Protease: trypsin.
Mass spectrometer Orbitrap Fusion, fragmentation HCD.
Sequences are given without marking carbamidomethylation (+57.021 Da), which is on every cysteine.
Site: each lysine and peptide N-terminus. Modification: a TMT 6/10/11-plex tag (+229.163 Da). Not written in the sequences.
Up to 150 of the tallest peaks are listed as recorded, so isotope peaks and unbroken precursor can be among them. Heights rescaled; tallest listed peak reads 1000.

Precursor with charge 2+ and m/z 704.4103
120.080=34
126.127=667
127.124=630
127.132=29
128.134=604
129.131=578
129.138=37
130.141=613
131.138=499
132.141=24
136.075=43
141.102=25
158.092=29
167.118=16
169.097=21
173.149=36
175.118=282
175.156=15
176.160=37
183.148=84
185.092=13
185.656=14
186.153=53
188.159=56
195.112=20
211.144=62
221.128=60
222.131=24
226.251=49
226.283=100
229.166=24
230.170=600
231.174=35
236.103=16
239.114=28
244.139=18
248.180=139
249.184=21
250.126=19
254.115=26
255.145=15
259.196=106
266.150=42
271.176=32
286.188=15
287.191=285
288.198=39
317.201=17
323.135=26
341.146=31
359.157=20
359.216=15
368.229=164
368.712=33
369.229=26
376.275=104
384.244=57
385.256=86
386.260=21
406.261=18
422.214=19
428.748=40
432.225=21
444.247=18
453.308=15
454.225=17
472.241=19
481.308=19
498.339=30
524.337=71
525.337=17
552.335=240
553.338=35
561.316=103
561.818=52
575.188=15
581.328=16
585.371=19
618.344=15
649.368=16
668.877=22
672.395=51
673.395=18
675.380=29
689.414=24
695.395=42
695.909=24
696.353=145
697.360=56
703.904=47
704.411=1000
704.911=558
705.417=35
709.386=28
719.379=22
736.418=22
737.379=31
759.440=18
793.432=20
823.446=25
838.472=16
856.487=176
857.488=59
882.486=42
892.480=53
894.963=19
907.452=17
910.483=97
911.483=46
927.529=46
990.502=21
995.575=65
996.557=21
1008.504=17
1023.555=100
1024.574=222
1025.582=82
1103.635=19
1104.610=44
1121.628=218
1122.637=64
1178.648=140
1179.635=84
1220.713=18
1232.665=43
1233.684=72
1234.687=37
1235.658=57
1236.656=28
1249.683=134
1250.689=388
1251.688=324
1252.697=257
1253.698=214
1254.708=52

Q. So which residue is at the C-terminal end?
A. R (arginine).

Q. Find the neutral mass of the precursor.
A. 1406.806 Da. Working: subtract the proton mass 1.00728 from the m/z, then multiply by 2.

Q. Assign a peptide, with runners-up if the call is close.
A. GPPAPSSSLPIR (confidence 99%)

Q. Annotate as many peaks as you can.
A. 704.411 parent^2+; 126.127 reporter ion; 127.124 reporter ion; 130.141 reporter ion; 128.134 reporter ion; 230.170 intact tag; 129.131 reporter ion; 704.911 parent^2+ 13C; 131.138 reporter ion; 287.191 b1; 175.118 y1; 552.335 b4; 1024.574 y10; 1121.628 y11; 856.487 y8; 368.229 y3-NH3; 259.196 a1; 561.316 y11^2+; 1023.555 b9; 910.483 b8; 385.256 y3; 183.148 LP-CO internal; 1025.582 y10 13C; 1233.684 b11; 524.337 a4; 995.575 a9; 1122.637 y11 13C; 211.144 LP internal; 857.488 y8 13C; 384.244 b2; 892.480 b8-H2O; 561.818 y11^2+ 13C; 672.395 y6; 911.483 b8 13C; 927.529 y9; 1104.610 y11-NH3; 695.395 parent-H2O^2+; 266.150 PPA internal; 882.486 a8; 428.748 y8^2+; 288.198 y2; 1234.687 b11 13C; 129.138 reporter ion; 553.338 b4 13C; 231.174 intact tag 13C; 705.417 parent^2+ 13C2; 271.176 y2-NH3; 498.339 y4; 158.092 y1-NH3; 127.132 reporter ion; 369.229 y3-NH3 13C; 141.102 PA-CO internal; 823.446 b7; 132.141 reporter ion 13C; 695.909 parent-NH3^2+; 736.418 b6; 386.260 y3 13C; 169.097 PA internal; 359.157 PSSS internal; 195.112 PP internal; 585.371 y5; 1103.635 y11-H2O; 481.308 y4-NH3; 472.241 PSSSL internal; 759.440 y7; 673.395 y6 13C; 525.337 a4 13C; 838.472 y8-H2O; 167.118 PP-CO internal; 453.308 a3; 185.092 PS internal

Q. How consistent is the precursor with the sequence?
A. Calculation gives m/z 704.4115, hence an error of -1.7 ppm.

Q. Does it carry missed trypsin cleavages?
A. None were missed.

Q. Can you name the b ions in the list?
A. b1, b2, b4, b6, b7, b8, b9 and b11.